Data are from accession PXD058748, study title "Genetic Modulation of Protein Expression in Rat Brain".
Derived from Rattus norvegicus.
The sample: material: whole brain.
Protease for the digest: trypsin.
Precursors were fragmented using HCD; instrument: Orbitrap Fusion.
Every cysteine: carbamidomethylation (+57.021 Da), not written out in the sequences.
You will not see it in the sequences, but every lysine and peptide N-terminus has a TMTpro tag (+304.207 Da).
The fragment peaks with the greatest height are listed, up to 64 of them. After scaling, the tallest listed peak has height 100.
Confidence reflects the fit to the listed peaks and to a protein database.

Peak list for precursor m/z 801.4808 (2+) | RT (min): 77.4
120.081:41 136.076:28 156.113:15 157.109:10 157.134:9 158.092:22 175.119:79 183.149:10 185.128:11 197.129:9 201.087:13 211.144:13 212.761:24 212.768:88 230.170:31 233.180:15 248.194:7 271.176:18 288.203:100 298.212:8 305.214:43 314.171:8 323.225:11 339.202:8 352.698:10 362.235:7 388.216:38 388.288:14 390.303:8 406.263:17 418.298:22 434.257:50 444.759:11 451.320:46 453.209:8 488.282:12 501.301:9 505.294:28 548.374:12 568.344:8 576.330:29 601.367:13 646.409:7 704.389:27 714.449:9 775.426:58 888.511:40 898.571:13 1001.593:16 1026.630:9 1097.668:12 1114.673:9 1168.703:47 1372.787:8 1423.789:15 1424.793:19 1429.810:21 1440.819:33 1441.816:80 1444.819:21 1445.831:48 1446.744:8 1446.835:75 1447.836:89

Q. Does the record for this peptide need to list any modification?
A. The answer is no.

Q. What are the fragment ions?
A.
- 175.119: y1+
- 288.203: y2+
- 488.282: y4+
- 601.367: y5+
- 714.449: y6+
- 898.571: y8+
- 1026.630: y9+
- 1097.668: y10+
- 1168.703: y11+
- 434.257: b1+
- 505.294: b2+
- 576.330: b3+
- 704.389: b4+
- 775.426: b5+
- 888.511: b6+
- 1001.593: b7+
- 1114.673: b8+
- 157.109: y1-H2O+
- 158.092: y1-NH3+
- 271.176: y2-NH3+
- 406.263: a1+
- 298.212: int(ALL)
- 314.171: int(LAE)
- 305.214: whole tag

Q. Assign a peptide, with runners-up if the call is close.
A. EAAQALLLAELR [very strong]

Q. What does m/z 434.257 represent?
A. m/z 434.257 is b1+: the first residue (E), charge 1+.

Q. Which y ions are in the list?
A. y1, y2, y4, y5, y6, y8, y9, y10 and y11.

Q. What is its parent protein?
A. WD repeat-containing protein 7 (Wdr7, Q9ERH3), residues 1023 to 1034.